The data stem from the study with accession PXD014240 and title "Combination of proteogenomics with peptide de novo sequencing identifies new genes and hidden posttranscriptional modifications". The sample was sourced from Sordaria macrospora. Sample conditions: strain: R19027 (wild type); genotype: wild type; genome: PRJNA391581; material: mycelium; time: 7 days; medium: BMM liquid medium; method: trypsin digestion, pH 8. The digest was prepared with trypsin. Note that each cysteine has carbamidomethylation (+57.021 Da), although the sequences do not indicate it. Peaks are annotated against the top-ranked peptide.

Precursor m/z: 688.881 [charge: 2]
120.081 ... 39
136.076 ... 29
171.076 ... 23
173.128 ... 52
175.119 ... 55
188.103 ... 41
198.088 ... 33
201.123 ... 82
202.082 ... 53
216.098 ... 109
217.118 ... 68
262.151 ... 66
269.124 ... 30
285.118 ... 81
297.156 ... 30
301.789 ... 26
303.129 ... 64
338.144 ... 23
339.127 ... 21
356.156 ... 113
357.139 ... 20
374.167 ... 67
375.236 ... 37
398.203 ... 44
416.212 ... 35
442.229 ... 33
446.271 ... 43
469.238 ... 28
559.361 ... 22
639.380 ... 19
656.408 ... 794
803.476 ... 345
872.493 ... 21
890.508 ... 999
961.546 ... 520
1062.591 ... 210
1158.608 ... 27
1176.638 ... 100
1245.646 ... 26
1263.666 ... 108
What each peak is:
ion	m/z
y1	175.119
y2	262.151
y3	375.236
y4	446.271
y5	559.361
y6	656.408
y7	803.476
y8	890.508
y9	961.546
y10	1062.591
y11	1176.638
y12	1263.666
b2	201.123
b4	416.212
y6-NH3	639.380
y8-H2O	872.493
y12-H2O	1245.646
b3-H2O	297.156
b4-H2O	398.203
b5-H2O	469.238
a2	173.128
int(NT-CO)	188.103
int(NT-H2O)	198.088
int(SN)	202.082
int(NT)	216.098
int(SNT-H2O)	285.118
int(SNT)	303.129
int(SNTA)	374.167
F immonium	120.081
Putative IDs:
- ISNTASFPLALSR | secure, 99%
Share of listed intensity explained: 91% | Precursor neutral mass: 1375.747 Da | Residues whose order the peaks leave open: none